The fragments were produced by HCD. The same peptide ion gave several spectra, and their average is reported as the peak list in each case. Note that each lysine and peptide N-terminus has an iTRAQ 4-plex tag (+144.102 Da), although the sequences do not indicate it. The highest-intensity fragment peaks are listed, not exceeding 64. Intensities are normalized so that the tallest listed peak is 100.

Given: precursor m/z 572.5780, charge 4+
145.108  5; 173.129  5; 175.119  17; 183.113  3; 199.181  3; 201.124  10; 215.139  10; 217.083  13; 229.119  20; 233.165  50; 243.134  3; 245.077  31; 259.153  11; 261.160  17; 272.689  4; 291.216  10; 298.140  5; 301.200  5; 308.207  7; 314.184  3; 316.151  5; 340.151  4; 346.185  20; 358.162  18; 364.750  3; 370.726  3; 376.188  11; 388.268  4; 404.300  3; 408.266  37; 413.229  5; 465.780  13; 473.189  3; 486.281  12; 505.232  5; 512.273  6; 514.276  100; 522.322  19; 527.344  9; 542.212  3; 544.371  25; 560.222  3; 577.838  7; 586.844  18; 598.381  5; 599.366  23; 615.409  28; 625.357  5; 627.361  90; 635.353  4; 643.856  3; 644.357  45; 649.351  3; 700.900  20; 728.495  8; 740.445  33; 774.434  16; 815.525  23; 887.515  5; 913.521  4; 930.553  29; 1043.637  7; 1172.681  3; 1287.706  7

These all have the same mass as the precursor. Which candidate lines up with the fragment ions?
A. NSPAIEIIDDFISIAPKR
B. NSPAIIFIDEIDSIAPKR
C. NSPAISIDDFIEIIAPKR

Answer B: NSPAIIFIDEIDSIAPKR. The matched b and y ions number 14 for A, 25 for B and 12 for C.

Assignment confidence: 99%
Fragment annotation:
  145.108 tag ion
  173.129 internal-SI-CO
  175.119 y1
  183.113 internal-SI-H2O
  201.124 internal-SI
  215.139 internal-EI-CO
  217.083 internal-DE-CO
  229.119 internal-ID
  233.165 internal-IF-CO
  243.134 internal-EI
  245.077 internal-DE
  259.153 b1
  261.160 internal-IF
  272.689 y3++
  298.140 internal-IDS-H2O
  308.207 y4++
  316.151 internal-IDS
  340.151 internal-IDE-H2O
  346.185 b2
  358.162 internal-IDE
  364.750 y5++
  376.188 internal-FID
  408.266 y6++
  465.780 y7++
  473.189 internal-DEID
  486.281 a4
  505.232 internal-FIDE
  514.276 b4
  522.322 y8++
  527.344 y3-NH3
  544.371 y3
  577.838 y9-H2O++
  586.844 y9++
  598.381 y4-NH3
  599.366 a5
  615.409 y4
  627.361 b5
  635.353 y10-H2O++
  644.357 y10++
  700.900 y11++
  728.495 y5
  740.445 b6
  774.434 y12++
  815.525 y6
  887.515 b7
  913.521 y7-NH3
  930.553 y7
  1043.637 y8
  1172.681 y9
  1287.706 y10